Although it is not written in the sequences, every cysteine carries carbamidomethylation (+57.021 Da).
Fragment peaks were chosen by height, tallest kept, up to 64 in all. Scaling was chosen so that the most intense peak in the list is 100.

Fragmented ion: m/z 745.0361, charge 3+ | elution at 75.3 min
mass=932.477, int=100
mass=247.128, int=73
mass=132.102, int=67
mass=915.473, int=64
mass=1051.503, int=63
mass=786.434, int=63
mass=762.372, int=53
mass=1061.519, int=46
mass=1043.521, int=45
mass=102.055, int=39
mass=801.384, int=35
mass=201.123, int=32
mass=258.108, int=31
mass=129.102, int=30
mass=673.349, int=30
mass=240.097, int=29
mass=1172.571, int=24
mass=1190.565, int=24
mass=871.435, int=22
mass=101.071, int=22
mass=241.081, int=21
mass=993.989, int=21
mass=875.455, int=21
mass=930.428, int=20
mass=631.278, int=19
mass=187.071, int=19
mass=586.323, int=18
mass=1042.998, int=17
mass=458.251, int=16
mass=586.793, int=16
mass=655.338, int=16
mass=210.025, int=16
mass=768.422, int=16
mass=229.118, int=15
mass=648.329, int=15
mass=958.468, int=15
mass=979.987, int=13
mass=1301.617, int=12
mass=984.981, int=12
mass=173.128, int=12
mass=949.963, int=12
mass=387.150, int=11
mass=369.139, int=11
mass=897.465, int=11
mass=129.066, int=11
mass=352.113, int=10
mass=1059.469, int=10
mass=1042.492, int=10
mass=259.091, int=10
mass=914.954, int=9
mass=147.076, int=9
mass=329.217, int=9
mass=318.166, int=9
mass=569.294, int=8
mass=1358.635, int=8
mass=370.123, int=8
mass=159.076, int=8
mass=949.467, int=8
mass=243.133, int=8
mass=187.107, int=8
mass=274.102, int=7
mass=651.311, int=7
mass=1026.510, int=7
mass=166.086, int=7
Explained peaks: 932.477 y9+, 247.128 y2+, 132.102 y1+, 915.473 b8+, 1051.503 b19++, 786.434 b7+, 762.372 y7+, 1061.519 y10+, 102.055 immonium E, 201.123 internal SI, 258.108 internal EQ, 673.349 b6+, 240.097 internal EQ-H2O, 1172.571 b10+, 1190.565 y11+, 871.435 b15++, 101.071 immonium Q, 241.081 internal EE-H2O, 993.989 b18++, 875.455 y8+, 187.071 internal EG, 586.323 b5+, 1042.998 b19-H2O++ isotope, 586.793 b10++, 655.338 b6-H2O+, 768.422 b7-H2O+, 229.118 y2-H2O+, 648.329 y6+, 958.468 b17++, 1301.617 b11+, 984.981 b18-H2O++, 173.128 internal SI-CO, 949.963 b17-NH3++, 387.150 internal EQE, 369.139 internal EQE-H2O, 897.465 b8-H2O+, 1042.492 b19-H2O++, 259.091 internal EE, 914.954 b16++, 329.217 b3+, 318.166 y3+, 569.294 b5-NH3+, 1358.635 b12+, 159.076 internal SA, 949.467 b17-H2O++, 243.133 internal IE, 274.102 internal SAD, 651.311 b11++, 1026.510 b9-NH3+
Best match: KSIEQSIEQEEGLNRSSADL
Certainty: 99%
PTMs: none | Theoretical neutral mass: 2232.0870 Da | Matched intensity: 82% | Bond coverage: 16 of 19 | Protein: Syntaxin-1A (STX1A, Q16623) | Residues: 94-113 | Precursor neutral mass: 2232.086 Da | Stretches of unproven order: K1-I3, E4-Q5

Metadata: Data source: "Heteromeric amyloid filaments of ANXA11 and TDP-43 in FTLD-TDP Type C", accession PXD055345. organism=Homo sapiens. Conditions of this sample: material: prefrontal cortex, sarkosyl-insoluble filament extract; clinical group: FTLD-TDP type C; extract: sarkosyl-insoluble, chymotrypsin digest; fraction: 1. The digesting enzyme was chymotrypsin. The fragmentation method was HCD, and the measurements were made on Q Exactive Plus.